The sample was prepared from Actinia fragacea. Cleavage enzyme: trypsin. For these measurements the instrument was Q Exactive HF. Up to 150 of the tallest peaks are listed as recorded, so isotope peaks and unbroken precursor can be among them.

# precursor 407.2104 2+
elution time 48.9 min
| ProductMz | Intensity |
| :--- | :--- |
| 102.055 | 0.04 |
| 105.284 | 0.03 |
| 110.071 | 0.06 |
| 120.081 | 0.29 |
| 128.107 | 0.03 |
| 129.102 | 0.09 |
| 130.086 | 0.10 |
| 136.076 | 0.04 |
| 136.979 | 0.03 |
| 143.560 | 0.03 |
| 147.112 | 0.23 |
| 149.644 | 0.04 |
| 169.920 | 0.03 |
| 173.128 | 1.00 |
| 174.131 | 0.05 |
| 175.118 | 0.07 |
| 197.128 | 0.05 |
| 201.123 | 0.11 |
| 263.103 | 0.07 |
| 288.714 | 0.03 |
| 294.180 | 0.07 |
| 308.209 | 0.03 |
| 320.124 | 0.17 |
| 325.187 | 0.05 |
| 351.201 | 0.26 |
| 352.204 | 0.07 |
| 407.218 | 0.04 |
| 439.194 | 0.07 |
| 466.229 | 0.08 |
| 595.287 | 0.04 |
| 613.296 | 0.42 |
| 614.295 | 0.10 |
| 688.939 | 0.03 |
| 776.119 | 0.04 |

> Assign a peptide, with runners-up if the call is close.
{"SIFDGFK": "confident"}

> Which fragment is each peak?
147.112 [y1]; 294.180 [y2]; 351.201 [y3]; 466.229 [y4]; 613.296 [y5]; 201.123 [b2]; 129.102 [y1-H2O]; 130.086 [y1-NH3]; 595.287 [y5-H2O]; 173.128 [a2]; 263.103 [int FD]; 320.124 [int FDG]; 120.081 [Imm-F]; 174.131 [a2 13C]; 352.204 [y3 13C]; 614.295 [y5 13C]

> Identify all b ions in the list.
b2.

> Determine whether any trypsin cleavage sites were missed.
Zero.